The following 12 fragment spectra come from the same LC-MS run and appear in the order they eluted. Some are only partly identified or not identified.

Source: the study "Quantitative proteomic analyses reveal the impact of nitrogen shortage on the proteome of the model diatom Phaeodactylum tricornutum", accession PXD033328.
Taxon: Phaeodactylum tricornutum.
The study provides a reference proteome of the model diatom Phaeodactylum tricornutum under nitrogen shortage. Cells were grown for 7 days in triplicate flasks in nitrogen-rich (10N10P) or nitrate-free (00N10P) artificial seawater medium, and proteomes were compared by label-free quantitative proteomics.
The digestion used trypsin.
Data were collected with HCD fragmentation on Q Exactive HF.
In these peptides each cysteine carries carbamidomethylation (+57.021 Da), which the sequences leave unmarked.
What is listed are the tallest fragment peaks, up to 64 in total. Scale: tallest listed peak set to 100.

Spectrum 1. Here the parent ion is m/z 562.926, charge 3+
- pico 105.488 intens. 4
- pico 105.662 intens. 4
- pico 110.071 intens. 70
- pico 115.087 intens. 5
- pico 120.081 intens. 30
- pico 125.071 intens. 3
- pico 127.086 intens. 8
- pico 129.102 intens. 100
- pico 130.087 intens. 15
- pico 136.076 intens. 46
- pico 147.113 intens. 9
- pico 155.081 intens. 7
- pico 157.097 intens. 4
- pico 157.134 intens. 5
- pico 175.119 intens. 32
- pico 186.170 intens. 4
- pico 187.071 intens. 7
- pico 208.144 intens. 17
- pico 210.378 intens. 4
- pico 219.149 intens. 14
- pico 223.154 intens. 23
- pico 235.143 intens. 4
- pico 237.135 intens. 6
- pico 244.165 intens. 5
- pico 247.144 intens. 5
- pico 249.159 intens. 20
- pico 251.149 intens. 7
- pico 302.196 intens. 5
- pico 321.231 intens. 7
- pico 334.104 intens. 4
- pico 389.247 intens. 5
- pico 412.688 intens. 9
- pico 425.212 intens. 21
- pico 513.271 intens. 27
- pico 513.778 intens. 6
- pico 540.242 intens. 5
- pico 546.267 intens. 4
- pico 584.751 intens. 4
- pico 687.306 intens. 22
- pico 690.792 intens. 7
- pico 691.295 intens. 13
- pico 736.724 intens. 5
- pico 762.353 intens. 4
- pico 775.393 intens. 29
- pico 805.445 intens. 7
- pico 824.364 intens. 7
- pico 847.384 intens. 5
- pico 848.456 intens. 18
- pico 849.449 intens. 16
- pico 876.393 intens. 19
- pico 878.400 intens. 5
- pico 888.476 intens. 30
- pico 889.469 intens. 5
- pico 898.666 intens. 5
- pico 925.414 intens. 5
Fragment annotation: 110.071 -> H immonium; 120.081 -> F immonium; 136.076 -> Y immonium; 175.119 -> y1; 334.104 -> internal DAM[Oxidation]; 412.688 -> y6++; 425.212 -> y3; 540.242 -> y4; 687.306 -> y5; 824.364 -> y6; 925.414 -> y7
Peptide candidates:
1. IKDAM[Oxidation]DATHFDSYR via the M+1 peak - 90%
Backbone bonds with an ion: 6 of 13
Residues the ladder does not order: I1-A7, S12-Y13

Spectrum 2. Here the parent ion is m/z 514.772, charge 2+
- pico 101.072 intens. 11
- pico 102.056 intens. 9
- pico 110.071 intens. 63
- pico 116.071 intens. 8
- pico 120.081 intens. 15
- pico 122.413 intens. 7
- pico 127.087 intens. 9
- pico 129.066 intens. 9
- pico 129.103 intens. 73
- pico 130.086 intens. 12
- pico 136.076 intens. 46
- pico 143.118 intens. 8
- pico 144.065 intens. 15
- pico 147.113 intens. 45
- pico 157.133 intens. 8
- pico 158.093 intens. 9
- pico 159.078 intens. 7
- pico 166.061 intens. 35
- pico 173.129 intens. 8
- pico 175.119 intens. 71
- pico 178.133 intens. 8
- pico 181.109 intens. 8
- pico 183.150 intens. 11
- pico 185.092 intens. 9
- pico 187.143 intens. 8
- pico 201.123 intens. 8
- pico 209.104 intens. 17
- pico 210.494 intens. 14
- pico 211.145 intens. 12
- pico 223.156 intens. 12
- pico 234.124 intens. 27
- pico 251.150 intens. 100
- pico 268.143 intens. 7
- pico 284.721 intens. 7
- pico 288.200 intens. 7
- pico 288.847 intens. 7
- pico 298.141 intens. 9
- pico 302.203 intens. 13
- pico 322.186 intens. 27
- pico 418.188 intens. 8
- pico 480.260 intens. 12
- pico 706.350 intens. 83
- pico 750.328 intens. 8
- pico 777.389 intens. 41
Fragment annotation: 102.056 -> E immonium; 110.071 -> H immonium; 120.081 -> F immonium; 158.093 -> y1-NH3; 159.078 -> internal AS; 175.119 -> y1; 181.109 -> internal HA-CO; 209.104 -> internal HA; 223.156 -> a2; 251.150 -> b2; 298.141 -> internal APE; 322.186 -> b3; 480.260 -> y4; 706.350 -> b7; 777.389 -> y7
Peptide candidates:
1. LHAPEASFR via the M+1 peak - 98%
Backbone bonds with an ion: 5 of 8
Residues the ladder does not order: L1-H2, P4-E5, A6-S7

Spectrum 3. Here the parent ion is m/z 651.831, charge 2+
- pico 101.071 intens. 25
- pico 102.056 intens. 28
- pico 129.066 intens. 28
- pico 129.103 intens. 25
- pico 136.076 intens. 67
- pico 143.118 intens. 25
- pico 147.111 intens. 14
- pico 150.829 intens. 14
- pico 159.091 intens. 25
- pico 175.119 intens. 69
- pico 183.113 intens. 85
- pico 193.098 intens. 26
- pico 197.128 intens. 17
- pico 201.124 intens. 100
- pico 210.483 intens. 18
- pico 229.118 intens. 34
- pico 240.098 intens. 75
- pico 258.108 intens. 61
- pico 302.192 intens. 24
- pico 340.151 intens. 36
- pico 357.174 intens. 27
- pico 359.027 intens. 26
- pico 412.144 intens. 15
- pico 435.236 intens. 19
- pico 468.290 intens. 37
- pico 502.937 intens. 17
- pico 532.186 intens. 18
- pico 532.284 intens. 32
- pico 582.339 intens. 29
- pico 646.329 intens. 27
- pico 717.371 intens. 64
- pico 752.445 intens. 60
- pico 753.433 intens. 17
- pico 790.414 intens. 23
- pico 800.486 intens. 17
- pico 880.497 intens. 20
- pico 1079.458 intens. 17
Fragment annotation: 101.071 -> Q immonium; 102.056 -> a1; 175.119 -> y1; 201.124 -> a2; 229.118 -> b2; 340.151 -> b3-H2O; 357.174 -> internal VEQ; 435.236 -> y3; 468.290 -> y4-CH4SO; 532.284 -> y4; 646.329 -> y5; 717.371 -> y6; 880.497 -> y8-CH4SO
Peptide candidates:
1. EVEQVANPIM[Oxidation]R via the M+1 peak - 99%
Backbone bonds with an ion: 6 of 10
Residues the ladder does not order: E1-V2, E3-V5, I9-M10

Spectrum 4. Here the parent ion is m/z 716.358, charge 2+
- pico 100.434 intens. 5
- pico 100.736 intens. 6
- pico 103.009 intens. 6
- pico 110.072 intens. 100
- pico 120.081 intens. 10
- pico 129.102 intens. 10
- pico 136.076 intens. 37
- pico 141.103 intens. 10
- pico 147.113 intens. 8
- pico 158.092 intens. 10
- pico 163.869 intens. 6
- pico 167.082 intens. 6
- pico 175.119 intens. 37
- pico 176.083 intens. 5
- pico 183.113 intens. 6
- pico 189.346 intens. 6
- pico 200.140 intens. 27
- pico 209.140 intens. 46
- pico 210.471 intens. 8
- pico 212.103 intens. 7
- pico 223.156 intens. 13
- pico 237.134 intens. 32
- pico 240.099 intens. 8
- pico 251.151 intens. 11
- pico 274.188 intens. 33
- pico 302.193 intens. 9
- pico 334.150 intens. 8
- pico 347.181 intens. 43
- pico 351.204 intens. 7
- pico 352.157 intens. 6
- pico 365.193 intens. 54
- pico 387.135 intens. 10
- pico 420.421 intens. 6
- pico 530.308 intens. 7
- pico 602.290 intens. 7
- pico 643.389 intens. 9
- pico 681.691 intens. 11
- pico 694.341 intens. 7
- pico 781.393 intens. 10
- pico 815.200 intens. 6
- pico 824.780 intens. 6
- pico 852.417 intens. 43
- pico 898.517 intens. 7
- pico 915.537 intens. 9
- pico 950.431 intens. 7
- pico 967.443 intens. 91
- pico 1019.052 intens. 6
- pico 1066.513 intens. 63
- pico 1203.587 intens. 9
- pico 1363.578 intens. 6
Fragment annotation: 110.072 -> H immonium; 120.081 -> F immonium; 158.092 -> y1-NH3; 175.119 -> y1; 200.140 -> a2; 209.140 -> internal HV-CO; 223.156 -> internal IH-CO; 237.134 -> internal HV; 251.151 -> internal IH; 274.188 -> y2; 347.181 -> b3-H2O; 365.193 -> b3; 602.290 -> y11++; 694.341 -> y6; 781.393 -> y7; 852.417 -> y8; 950.431 -> y9-NH3; 967.443 -> y9; 1066.513 -> y10; 1203.587 -> y11
Peptide candidates:
1. NIHVDASSGFEVR via the M+1 peak - 99%
Backbone bonds with an ion: 8 of 12
Residues the ladder does not order: N1-I2, S8-E11

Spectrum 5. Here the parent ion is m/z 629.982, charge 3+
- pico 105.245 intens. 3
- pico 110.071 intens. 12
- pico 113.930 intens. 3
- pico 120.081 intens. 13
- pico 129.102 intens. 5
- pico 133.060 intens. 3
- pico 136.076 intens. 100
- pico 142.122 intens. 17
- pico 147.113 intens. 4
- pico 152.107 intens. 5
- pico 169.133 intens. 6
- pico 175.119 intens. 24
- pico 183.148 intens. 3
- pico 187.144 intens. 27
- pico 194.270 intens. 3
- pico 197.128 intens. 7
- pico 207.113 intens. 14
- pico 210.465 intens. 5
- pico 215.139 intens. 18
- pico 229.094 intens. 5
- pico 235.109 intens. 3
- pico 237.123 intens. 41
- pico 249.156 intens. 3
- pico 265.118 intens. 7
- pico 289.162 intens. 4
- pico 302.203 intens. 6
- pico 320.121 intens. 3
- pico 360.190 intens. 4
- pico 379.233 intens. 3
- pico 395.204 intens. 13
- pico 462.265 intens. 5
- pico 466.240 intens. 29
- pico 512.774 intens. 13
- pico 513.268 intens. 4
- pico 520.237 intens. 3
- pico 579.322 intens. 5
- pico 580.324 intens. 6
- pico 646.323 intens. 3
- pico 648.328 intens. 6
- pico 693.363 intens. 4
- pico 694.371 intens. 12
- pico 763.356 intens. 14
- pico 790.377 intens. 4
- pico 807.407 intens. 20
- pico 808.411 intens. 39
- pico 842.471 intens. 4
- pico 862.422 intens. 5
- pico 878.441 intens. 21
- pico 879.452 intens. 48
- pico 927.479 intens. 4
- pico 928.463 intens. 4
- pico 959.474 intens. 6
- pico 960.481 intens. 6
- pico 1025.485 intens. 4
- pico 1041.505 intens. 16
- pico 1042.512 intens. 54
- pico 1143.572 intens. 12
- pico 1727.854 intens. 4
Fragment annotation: 110.071 -> H immonium; 136.076 -> Y immonium; 175.119 -> y1; 237.123 -> a2; 265.118 -> b2; 360.190 -> b3-H2O; 462.265 -> y4; 648.328 -> y6; 763.356 -> y7; 862.422 -> y8; 959.474 -> y9; 960.481 -> y9 iso1
Peptide candidates:
1. TYLQEHGVPVDADTSVR via the M+1 peak - 90%
Backbone bonds with an ion: 7 of 16
Residues the ladder does not order: T1-Y2, L3-V8, A12-D13, T14-V16

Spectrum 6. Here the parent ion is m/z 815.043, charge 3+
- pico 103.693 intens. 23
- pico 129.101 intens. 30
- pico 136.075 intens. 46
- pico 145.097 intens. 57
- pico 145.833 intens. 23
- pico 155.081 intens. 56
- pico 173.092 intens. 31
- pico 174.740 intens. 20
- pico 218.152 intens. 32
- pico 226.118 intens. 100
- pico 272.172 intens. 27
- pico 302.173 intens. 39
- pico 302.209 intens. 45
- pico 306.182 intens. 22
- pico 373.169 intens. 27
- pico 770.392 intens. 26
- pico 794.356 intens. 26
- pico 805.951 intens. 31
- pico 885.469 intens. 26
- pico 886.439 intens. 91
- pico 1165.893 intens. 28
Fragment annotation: 129.101 -> y1-H2O; 136.075 -> Y immonium; 145.097 -> a2; 155.081 -> b2-H2O; 173.092 -> b2; 218.152 -> y2; 226.118 -> b3-H2O; 373.169 -> b4; 794.356 -> y8
Peptide candidates:
1. ATAEISQM[Oxidation]LHTYADVSGTSDEAK via the M+2 peak - 60%
2. something else - 40%

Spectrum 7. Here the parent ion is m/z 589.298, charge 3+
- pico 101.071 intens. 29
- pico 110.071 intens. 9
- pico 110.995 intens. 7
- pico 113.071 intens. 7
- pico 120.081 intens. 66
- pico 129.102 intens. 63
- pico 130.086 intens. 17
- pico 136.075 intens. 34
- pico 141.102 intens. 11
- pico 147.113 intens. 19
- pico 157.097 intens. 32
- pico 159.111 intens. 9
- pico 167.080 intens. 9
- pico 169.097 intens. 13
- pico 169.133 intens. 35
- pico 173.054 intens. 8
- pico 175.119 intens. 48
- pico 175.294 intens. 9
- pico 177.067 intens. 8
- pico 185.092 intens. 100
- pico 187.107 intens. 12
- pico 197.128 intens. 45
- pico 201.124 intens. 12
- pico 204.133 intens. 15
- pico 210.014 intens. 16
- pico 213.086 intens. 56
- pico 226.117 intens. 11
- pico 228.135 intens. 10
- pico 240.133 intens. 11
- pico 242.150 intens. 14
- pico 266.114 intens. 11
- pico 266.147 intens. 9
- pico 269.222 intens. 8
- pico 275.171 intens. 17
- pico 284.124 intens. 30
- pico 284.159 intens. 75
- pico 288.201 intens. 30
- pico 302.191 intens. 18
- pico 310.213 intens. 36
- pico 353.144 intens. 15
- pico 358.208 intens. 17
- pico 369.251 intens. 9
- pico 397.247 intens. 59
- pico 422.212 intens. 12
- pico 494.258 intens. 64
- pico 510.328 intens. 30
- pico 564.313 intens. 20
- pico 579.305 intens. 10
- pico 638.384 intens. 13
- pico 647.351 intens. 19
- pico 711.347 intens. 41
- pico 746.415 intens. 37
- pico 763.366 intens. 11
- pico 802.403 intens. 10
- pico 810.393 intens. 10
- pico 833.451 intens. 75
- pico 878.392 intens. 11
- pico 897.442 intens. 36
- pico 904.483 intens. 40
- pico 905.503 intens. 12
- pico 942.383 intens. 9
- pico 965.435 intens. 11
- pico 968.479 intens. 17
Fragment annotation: 101.071 -> Q immonium; 120.081 -> F immonium; 129.102 -> y1-H2O; 130.086 -> y1-NH3; 147.113 -> y1; 157.097 -> a2; 167.080 -> b2-H2O; 185.092 -> b2; 187.107 -> y2-NH3; 204.133 -> y2; 266.147 -> b3-H2O; 275.171 -> y3; 284.159 -> b3; 310.213 -> internal PVI; 358.208 -> y4-CH4SO; 369.251 -> a4; 397.247 -> b4; 422.212 -> y4; 510.328 -> b5; 638.384 -> b6; 942.383 -> y10; 965.435 -> y11-CH4SO
Peptide candidates:
1. SPVIIQVSN[Deamidated]GGGSFM[Oxidation]AGK - 90%
Backbone bonds with an ion: 10 of 17
Residues the ladder does not order: S1-P2, V7-S8, N9-F14

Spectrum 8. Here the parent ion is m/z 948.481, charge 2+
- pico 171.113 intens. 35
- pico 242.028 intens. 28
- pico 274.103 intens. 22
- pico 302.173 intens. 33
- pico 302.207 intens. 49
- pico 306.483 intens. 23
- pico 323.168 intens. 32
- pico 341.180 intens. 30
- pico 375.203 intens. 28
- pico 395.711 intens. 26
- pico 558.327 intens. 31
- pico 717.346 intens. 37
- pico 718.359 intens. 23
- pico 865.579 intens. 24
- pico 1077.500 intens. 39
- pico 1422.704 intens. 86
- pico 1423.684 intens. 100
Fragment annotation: 171.113 -> b2; 302.173 -> internal IST; 717.346 -> y6; 1077.500 -> y10; 1422.704 -> y13
Peptide candidates:
1. IGISTPTFSATTPESTQR via the M+2 peak - 60%
2. something else - 40%

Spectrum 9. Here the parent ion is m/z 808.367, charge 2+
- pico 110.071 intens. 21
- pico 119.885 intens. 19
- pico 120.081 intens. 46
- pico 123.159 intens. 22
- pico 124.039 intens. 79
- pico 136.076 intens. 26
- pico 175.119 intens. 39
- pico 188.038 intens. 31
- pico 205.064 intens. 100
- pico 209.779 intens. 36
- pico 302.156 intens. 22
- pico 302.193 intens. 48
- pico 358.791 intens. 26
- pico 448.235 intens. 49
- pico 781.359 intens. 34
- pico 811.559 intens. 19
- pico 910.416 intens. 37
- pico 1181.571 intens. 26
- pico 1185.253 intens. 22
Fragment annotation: 120.081 -> F immonium; 175.119 -> y1; 205.064 -> b2; 448.235 -> y3; 781.359 -> y6; 910.416 -> y7; 1181.571 -> y10
Peptide candidates:
1. GM[Oxidation]VESAIEFADICR via the M+2 peak - 80%
2. something else - 20%

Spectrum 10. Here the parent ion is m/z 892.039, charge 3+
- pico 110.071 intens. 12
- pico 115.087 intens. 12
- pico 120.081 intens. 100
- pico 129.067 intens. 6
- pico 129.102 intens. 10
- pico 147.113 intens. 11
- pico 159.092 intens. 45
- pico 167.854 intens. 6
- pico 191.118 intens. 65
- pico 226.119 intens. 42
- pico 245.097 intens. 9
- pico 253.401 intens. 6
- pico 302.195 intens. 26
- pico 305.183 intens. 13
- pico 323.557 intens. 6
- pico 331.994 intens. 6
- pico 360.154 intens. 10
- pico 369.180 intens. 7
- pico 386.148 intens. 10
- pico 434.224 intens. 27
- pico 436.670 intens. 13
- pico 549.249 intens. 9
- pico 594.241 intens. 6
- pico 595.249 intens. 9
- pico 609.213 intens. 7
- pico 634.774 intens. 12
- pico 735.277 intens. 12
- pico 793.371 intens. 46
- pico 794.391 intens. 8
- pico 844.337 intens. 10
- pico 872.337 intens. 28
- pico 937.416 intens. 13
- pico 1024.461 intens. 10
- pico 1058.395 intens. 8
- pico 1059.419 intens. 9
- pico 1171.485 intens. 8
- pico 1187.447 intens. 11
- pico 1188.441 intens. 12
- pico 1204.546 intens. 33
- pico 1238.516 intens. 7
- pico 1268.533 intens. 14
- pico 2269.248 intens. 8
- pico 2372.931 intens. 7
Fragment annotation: 110.071 -> H immonium; 120.081 -> F immonium; 129.102 -> y1-H2O; 147.113 -> y1; 159.092 -> W immonium; 191.118 -> a2; 226.119 -> internal PQ; 245.097 -> internal PM[Oxidation]; 305.183 -> y3; 360.154 -> internal PFD; 386.148 -> internal PQC; 434.224 -> y4; 549.249 -> y5; 634.774 -> y12++; 735.277 -> internal PQCSFD; 793.371 -> y7; 937.416 -> y9; 1024.461 -> y10; 1171.485 -> y11; 1204.546 -> y12-CH4SO; 1268.533 -> y12
Peptide candidates:
1. AFPQCSFDHWEPM[Oxidation]SGSPFDEGTK via the M+1 peak - 90%
Backbone bonds with an ion: 9 of 22
Residues the ladder does not order: A1-E11, G15-S16, P17-F18, G21-T22

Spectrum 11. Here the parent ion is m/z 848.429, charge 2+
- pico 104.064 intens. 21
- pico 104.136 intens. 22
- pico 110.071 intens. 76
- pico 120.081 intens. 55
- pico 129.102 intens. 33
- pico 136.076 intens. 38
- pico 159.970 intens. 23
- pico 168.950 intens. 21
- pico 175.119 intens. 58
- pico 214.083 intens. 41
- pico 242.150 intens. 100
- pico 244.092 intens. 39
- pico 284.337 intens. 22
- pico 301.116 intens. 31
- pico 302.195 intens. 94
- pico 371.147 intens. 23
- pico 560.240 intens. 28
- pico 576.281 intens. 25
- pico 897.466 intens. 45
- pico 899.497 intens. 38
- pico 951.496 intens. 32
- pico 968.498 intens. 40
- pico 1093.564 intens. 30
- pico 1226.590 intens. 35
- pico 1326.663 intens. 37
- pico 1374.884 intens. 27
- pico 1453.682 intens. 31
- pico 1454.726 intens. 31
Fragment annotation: 120.081 -> F immonium; 175.119 -> y1; 242.150 -> b2; 897.466 -> y7; 968.498 -> y8; 1226.590 -> y10; 1453.682 -> y12
Peptide candidates:
1. LQQVEEAFQNFSVR via the M+1 peak - 85%
2. something else - 15%
Backbone bonds with an ion: 5 of 13
Residues the ladder does not order: L1-Q2, Q3-V4, F8-V13

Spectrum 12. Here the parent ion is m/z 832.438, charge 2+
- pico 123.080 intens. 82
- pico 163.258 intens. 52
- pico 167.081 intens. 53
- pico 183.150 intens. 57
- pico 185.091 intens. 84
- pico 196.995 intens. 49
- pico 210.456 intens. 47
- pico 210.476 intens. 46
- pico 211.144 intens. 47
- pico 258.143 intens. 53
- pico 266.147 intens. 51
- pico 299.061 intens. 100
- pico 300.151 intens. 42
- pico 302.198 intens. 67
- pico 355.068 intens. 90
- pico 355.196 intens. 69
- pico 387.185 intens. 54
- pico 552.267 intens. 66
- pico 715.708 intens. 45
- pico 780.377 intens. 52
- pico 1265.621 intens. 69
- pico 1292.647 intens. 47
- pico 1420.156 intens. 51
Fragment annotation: 183.150 -> a2; 211.144 -> b2; 258.143 -> y2-H2O; 355.196 -> internal PSVA; 387.185 -> y3-H2O; 552.267 -> y4; 780.377 -> y6; 1265.621 -> y11
Peptide candidates:
1. LPSVATELADLFEEK via the M+2 peak - 90%
Backbone bonds with an ion: 4 of 14
Residues the ladder does not order: L1-P2, S3-V4, A5-A9, D10-L11, F12-K15